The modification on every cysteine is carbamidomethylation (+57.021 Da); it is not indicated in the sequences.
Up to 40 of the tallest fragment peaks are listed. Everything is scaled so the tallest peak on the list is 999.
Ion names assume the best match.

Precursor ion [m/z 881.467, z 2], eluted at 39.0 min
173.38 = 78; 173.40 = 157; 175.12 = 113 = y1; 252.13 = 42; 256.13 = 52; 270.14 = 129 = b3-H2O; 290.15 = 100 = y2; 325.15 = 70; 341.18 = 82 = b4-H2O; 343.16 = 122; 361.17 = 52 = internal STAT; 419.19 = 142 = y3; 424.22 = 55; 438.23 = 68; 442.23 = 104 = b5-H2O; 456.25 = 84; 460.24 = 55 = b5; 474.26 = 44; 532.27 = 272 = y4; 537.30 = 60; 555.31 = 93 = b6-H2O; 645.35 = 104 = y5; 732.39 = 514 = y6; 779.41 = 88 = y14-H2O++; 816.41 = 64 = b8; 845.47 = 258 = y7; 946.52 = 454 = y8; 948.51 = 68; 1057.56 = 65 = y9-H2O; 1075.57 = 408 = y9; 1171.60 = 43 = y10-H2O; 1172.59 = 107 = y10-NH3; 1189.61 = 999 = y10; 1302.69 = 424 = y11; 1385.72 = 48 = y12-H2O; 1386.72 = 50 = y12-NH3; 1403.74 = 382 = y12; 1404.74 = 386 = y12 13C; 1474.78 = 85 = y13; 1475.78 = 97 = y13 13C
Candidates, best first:
* VSTATLNETISIIQ[Deamidated]N[Deamidated]R (0.99)
Modifications: deamidation on Q14 and deamidation on N15 | Chemical formula: C74H128N20O29 | Theoretical neutral mass: 1760.9156 Da | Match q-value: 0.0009 | Protein: Protein translocase subunit SecD (secD, A0A0D8FXC6) | Species: Ferrimicrobium acidiphilum | Measured neutral mass: 1760.919 Da | Residues whose order the peaks leave open: V1-T3

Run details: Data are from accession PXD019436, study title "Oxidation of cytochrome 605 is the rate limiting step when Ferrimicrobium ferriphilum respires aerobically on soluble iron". The specimen is from Ferrimicrobium acidiphilum DSM 19497. Sample conditions: run type: fraction series; strain: DSM 19497; material: cells; fraction: basic reverse phase fraction 09. The protease used was trypsin. Spectra from Orbitrap Fusion, fragmentation method HCD.